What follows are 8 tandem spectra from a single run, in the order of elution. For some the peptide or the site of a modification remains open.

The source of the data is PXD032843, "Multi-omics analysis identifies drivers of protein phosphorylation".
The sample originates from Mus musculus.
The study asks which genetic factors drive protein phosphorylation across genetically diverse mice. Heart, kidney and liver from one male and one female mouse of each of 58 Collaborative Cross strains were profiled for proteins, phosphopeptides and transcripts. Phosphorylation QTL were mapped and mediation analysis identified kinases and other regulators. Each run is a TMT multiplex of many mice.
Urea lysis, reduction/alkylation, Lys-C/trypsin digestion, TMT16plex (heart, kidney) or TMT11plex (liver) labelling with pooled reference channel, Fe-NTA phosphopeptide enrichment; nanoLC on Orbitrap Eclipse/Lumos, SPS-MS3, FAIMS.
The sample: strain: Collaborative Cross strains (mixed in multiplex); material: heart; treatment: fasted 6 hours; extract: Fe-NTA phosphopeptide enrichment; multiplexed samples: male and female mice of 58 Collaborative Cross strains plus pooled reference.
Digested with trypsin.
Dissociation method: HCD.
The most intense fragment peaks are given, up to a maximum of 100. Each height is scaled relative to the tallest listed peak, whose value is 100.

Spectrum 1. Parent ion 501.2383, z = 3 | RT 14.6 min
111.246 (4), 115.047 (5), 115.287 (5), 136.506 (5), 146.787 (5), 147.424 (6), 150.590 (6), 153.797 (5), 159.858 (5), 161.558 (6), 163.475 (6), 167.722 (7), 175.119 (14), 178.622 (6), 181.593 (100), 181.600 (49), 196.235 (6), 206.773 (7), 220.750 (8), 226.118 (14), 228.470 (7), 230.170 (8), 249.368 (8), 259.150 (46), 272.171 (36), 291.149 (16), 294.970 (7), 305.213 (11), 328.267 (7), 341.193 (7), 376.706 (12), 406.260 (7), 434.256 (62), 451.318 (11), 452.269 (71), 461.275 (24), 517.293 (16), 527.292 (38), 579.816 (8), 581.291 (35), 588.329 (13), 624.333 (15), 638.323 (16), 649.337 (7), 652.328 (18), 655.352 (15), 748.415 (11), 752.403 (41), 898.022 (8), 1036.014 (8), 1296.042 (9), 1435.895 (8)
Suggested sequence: (+304.21)-EM(+15.99)APQSVS(+79.97)PR
Reliability: good, 95%
Backbone bonds with an ion: 5 of 9
Species: Mus musculus
Peak assignments: 434.256 is b1, 752.403 is y7-H3PO4, 527.292 is y5-H3PO4, 272.171 is y2, 581.291 is b2, 652.328 is b3, 517.293 is b2-CH4SO, 624.333 is a3, 655.352 is y6-H3PO4, 175.119 is y1, 588.329 is b3-CH4SO, 376.706 is y7-H3PO4(2+), 305.213 is cleaved tag, 406.260 is a1, 341.193 is y3-H3PO4

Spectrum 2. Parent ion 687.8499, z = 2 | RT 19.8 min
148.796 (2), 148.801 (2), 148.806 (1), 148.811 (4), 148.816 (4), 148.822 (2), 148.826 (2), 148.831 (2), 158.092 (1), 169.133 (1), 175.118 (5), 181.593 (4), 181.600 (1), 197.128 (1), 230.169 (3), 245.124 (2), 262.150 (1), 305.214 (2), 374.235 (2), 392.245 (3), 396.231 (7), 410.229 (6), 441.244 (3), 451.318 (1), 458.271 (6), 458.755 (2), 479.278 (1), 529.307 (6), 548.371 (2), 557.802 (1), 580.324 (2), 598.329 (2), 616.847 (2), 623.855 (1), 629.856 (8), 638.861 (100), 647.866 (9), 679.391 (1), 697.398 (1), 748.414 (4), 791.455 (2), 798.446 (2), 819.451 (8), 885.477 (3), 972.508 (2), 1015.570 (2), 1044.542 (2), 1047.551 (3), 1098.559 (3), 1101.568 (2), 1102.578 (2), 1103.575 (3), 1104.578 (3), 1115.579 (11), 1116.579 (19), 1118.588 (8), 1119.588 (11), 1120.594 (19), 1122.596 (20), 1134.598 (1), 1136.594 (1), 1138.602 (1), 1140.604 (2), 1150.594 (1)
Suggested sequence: (+304.21)-SSTVS(+79.97)APVSR
Reliability: firm, 99%
Backbone bonds with an ion: 8 of 9
Species: Mus musculus
Peak assignments: 638.861 is precursor-H3PO4(2+), 819.451 is b6-H3PO4, 529.307 is y5, 458.271 is y4, 175.118 is y1, 748.414 is b5-H3PO4, 392.245 is b1, 441.244 is y4-NH3, 885.477 is y9-H3PO4, 580.324 is b3, 598.329 is y6-H3PO4, 1015.570 is b8-H3PO4, 245.124 is y2-NH3, 305.214 is cleaved tag, 798.446 is y8-H3PO4, 169.133 is internal PV-CO, 479.278 is b2, 679.391 is b4, 262.150 is y2, 697.398 is y7-H3PO4, 197.128 is internal PV, 158.092 is y1-NH3

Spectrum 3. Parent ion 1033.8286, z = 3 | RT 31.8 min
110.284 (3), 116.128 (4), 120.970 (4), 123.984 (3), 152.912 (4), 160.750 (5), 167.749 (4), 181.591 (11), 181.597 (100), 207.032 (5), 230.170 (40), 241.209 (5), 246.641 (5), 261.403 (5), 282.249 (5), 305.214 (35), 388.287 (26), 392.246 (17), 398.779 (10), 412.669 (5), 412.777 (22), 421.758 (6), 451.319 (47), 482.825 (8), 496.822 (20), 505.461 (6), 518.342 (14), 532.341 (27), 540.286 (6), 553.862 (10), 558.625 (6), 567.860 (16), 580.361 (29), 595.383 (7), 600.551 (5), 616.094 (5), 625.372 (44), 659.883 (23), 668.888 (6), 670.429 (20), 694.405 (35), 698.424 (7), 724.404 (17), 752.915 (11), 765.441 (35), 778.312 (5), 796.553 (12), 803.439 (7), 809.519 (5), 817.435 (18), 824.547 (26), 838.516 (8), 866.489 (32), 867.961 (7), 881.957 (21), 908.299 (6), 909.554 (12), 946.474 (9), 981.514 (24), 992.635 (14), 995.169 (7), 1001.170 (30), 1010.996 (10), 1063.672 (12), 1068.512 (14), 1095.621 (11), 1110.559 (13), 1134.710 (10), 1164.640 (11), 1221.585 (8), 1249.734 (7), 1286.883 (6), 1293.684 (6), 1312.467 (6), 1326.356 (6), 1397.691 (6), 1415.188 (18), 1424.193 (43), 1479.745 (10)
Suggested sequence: (+304.21)-SK(+304.21)PAAADS(+79.97)EGEEEEDTANEK(+304.21)
Reliability: firm, 99%
Backbone bonds with an ion: 13 of 19
Species: Mus musculus
Peak assignments: 451.319 is y1, 625.372 is b7(2+), 305.214 is cleaved tag, 765.441 is y4, 694.405 is y3, 866.489 is y5, 1001.170 is precursor-H3PO4(3+), 580.361 is y2, 532.341 is b5(2+), 824.547 is b2, 981.514 is y6, 659.883 is b8-H3PO4(2+), 412.777 is b2(2+), 881.957 is b12-H3PO4(2+), 496.822 is b4(2+), 817.435 is b11-H3PO4(2+), 724.404 is b9-H3PO4(2+), 392.246 is b1, 567.860 is b6(2+), 1068.512 is b15-H3PO4(2+), 992.635 is b4, 1110.559 is y7, 796.553 is a2, 1063.672 is b5, 752.915 is b10-H3PO4(2+), 1010.996 is b14-H3PO4(2+), 1134.710 is b6, 946.474 is b13-H3PO4(2+), 1221.585 is y8-H2O, 1249.734 is b7

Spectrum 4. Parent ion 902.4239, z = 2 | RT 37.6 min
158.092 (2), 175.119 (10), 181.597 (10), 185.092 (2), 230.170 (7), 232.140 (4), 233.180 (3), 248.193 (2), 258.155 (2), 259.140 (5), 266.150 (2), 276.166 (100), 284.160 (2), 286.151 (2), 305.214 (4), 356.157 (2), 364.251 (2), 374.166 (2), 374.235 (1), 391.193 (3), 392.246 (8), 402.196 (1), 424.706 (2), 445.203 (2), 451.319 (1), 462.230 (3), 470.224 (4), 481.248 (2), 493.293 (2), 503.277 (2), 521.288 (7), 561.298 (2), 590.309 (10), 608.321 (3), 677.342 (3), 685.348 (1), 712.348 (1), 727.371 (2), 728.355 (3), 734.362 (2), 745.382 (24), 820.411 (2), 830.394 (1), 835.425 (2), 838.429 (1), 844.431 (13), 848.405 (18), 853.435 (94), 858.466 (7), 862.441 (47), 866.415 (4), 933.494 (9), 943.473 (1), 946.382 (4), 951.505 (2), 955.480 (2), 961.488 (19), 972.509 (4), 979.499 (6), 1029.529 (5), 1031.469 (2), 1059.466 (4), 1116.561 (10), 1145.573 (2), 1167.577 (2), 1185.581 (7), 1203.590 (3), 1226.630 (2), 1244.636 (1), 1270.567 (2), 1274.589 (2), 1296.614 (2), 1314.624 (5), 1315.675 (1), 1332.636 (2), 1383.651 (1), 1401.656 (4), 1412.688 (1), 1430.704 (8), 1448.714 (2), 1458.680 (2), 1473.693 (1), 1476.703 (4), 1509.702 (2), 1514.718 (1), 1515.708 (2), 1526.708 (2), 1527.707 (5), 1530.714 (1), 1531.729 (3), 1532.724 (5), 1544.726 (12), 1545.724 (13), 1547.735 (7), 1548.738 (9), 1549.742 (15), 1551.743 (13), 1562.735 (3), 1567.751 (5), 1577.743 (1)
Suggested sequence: (+304.21)-SES(+79.97)SGNLPSVADTR
Reliability: fair, 75%
Other candidates: (+304.21)-SESS(+79.97)GNLPSVADTR (speculative, 20%)
The peaks do not settle the modification site.
Species: Mus musculus
Peak assignments, assuming the first: 276.166 is y2, 853.435 is precursor-H3PO4(2+), 745.382 is y7, 961.488 is b7-H3PO4, 848.405 is b6-H3PO4, 1116.561 is y11, 590.309 is b3-H3PO4, 175.119 is y1, 392.246 is b1, 1430.704 is b12-H3PO4, 858.466 is y8, 521.288 is b2, 1185.581 is y12-H3PO4, 1029.529 is y10, 259.140 is y2-NH3, 1314.624 is y13-H3PO4, 1059.466 is b7, 946.382 is b6, 305.214 is cleaved tag, 972.509 is y9, 470.224 is internal PSVAD, 728.355 is y7-NH3, 462.230 is y4, 677.342 is b4-H3PO4, 391.193 is y3, 364.251 is a1, 734.362 is b5-H3PO4, 561.298 is y5, 284.160 is internal PSV, 158.092 is y1-NH3, 1145.573 is b9-H3PO4, 185.092 is internal PS, 727.371 is y7-H2O, 955.480 is y9-NH3, 266.150 is internal PSV-H2O, 374.166 is y3-NH3, 258.155 is y2-H2O, 493.293 is a2, 503.277 is b2-H2O, 1031.469 is a7, 445.203 is y4-NH3, 1315.675 is b11-H3PO4, 1244.636 is b10-H3PO4

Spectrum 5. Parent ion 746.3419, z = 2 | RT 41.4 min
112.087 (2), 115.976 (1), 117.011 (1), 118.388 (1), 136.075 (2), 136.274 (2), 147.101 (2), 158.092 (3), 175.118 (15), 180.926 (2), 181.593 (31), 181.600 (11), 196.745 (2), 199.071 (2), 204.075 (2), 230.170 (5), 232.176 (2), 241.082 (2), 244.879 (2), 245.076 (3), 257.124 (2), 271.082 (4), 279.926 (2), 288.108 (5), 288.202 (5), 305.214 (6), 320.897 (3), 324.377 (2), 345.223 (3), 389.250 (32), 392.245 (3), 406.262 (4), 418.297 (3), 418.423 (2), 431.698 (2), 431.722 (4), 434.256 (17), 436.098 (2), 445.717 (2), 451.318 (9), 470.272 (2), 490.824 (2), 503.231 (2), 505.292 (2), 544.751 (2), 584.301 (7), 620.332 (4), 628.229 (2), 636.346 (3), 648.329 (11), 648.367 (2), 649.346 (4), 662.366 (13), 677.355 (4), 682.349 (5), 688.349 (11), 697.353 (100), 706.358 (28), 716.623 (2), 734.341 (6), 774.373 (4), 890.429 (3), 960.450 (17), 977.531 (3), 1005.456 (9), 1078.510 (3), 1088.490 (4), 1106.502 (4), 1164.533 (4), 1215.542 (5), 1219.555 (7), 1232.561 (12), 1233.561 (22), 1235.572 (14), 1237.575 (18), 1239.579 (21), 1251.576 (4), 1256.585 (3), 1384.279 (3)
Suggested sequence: (+304.21)-EWGS(+79.97)GSDTLR
Reliability: good, 95%
Backbone bonds with an ion: 7 of 9
Species: Mus musculus
Peak assignments: 697.353 is precursor-H3PO4(2+), 389.250 is y3, 960.450 is y9-H3PO4, 434.256 is b1, 175.118 is y1, 648.329 is y6, 1005.456 is b7-H3PO4, 305.214 is cleaved tag, 288.202 is y2, 1106.502 is b8-H3PO4, 774.373 is y8-H3PO4, 677.355 is b3, 620.332 is b2, 406.262 is a1, 158.092 is y1-NH3, 890.429 is b6-H3PO4, 112.087 is R-NH3 immonium

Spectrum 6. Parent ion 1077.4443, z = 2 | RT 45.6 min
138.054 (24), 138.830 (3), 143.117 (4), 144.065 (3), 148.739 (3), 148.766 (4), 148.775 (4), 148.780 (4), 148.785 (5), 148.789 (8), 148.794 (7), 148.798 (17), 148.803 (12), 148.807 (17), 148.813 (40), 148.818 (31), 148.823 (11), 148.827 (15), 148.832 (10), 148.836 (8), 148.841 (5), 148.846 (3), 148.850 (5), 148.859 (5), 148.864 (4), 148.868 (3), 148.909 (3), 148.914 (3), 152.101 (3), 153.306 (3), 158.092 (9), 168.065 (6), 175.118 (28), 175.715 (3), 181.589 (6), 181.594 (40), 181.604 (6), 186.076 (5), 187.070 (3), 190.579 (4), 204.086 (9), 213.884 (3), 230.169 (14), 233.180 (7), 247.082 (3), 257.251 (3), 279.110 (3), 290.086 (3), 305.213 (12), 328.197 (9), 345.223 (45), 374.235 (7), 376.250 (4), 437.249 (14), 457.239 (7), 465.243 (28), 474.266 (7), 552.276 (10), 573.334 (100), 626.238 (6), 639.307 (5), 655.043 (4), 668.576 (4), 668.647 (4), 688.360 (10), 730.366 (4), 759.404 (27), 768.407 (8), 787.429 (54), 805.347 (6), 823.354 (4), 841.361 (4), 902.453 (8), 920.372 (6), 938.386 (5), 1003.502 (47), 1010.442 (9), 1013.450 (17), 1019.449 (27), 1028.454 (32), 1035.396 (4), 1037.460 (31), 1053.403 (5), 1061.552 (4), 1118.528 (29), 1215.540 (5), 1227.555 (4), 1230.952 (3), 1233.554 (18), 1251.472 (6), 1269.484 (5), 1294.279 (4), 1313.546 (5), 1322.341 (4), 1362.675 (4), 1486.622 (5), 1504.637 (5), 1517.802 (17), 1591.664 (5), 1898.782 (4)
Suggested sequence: (+304.21)-C(+57.02)SSS(+79.97)DDDTDVDVEGLR
Reliability: firm, 98%
Backbone bonds with an ion: 13 of 15
Species: Mus musculus
Peak assignments: 573.334 is y5, 787.429 is y7, 1003.502 is y9, 345.223 is y3, 1028.454 is precursor-H3PO4(2+), 1118.528 is y10, 175.118 is y1, 465.243 is b1, 1233.554 is y11, 437.249 is a1, 305.213 is cleaved tag, 552.276 is b2, 688.360 is y6, 158.092 is y1-NH3, 328.197 is y3-NH3, 902.453 is y8, 457.239 is y4-NH3, 474.266 is y4, 1215.540 is y11-H2O, 938.386 is b6-H3PO4, 1504.637 is y14-H3PO4, 1269.484 is b9-H3PO4, 1053.403 is b7-H3PO4, 639.307 is b3, 1591.664 is y15-H3PO4, 823.354 is b5-H3PO4, 187.070 is internal EG

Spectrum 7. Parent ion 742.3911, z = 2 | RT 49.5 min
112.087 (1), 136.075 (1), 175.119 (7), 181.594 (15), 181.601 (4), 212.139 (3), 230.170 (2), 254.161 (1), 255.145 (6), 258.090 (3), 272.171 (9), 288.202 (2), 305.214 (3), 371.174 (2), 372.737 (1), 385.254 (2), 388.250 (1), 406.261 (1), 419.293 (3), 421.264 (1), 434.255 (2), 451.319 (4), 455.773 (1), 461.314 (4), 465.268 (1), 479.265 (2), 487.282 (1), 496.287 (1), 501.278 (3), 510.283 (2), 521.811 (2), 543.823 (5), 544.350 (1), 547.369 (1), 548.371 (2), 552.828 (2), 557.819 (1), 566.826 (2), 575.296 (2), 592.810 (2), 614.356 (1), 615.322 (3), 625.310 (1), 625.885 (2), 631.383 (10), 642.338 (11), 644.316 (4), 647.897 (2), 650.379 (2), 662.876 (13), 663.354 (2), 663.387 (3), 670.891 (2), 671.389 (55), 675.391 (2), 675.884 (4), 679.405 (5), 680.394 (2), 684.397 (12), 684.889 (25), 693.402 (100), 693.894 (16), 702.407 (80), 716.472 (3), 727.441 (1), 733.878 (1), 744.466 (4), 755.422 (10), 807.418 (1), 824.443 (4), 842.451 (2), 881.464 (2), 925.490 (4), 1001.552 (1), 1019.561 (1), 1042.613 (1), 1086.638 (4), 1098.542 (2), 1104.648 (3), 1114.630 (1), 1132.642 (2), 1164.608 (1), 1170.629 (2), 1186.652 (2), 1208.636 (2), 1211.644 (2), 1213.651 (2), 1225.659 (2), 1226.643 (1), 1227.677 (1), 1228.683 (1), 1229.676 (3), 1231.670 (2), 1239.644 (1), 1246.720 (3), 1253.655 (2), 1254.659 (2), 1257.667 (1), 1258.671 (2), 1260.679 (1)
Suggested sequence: (+304.21)-RTS(+79.97)LPC(+57.02)IPR
Reliability: fair, 70%
Other candidates: (+304.21)-RT(+79.97)SLPC(+57.02)IPR (speculative, 25%)
The peaks do not settle the modification site.
Species: Mus musculus
Peak assignments, assuming the first: 693.402 is precursor-H3PO4(2+), 642.338 is y5, 755.422 is y6, 631.383 is b3-H3PO4, 272.171 is y2, 175.119 is y1, 255.145 is y2-NH3, 744.466 is b4-H3PO4, 461.314 is b1, 925.490 is y8-H3PO4, 501.278 is b6-H3PO4(2+), 305.214 is cleaved tag, 371.174 is internal LPC(+57.02), 842.451 is b4, 385.254 is y3, 112.087 is R-NH3 immonium, 372.737 is b4-H3PO4(2+), 557.819 is b7-H3PO4(2+), 254.161 is y2-H2O, 733.878 is precursor-NH3(2+), 421.264 is b5-H3PO4(2+), 1001.552 is b6-H3PO4, 544.350 is b2-H2O, 1114.630 is b7-H3PO4, 625.310 is y5-NH3

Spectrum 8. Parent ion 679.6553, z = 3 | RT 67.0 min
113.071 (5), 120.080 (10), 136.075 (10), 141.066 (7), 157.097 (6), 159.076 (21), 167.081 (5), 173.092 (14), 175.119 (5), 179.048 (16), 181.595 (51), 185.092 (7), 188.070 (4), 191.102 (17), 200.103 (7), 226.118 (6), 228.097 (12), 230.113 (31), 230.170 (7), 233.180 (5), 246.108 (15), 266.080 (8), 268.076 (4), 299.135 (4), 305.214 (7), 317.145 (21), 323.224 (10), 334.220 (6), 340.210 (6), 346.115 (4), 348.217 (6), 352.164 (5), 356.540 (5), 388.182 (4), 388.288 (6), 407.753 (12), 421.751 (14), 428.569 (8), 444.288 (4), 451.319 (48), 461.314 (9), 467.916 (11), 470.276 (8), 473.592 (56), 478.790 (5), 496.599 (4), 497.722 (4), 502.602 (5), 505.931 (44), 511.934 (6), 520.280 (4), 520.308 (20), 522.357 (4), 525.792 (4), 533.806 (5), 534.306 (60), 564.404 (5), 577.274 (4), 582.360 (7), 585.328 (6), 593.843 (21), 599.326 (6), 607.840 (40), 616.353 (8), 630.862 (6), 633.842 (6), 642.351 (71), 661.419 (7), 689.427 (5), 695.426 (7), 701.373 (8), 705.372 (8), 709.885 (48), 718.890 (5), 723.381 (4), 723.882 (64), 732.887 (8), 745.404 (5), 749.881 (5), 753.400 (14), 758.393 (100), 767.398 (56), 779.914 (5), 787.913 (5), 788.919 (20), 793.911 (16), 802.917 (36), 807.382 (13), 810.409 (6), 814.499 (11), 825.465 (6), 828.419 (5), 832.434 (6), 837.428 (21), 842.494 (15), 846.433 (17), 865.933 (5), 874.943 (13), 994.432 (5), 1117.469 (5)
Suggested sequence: (+304.21)-RPHFPQFS(+79.97)YSASGTA
Reliability: firm, 98%
Backbone bonds with an ion: 7 of 14
Species: Mus musculus
Peak assignments: 642.351 is b8-H3PO4(2+), 723.882 is b9-H3PO4(2+), 534.306 is b6(2+), 767.398 is b10-H3PO4(2+), 607.840 is b7(2+), 802.917 is b11-H3PO4(2+), 230.113 is y3-H2O, 317.145 is y4-H2O, 191.102 is y2, 846.433 is b12-H3PO4(2+), 246.108 is internal SAS, 842.494 is b4, 421.751 is b4(2+), 173.092 is y2-H2O, 874.943 is b13-H3PO4(2+), 807.382 is b10-H2O(2+), 228.097 is internal SAS-H2O, 814.499 is a4, 120.080 is F immonium, 136.075 is Y immonium, 461.314 is b1, 470.276 is b5(2+), 695.426 is b3, 305.214 is cleaved tag, 825.465 is b4-NH3, 599.326 is b7-NH3(2+), 348.217 is b3(2+), 525.792 is b6-NH3(2+), 388.182 is y5-H2O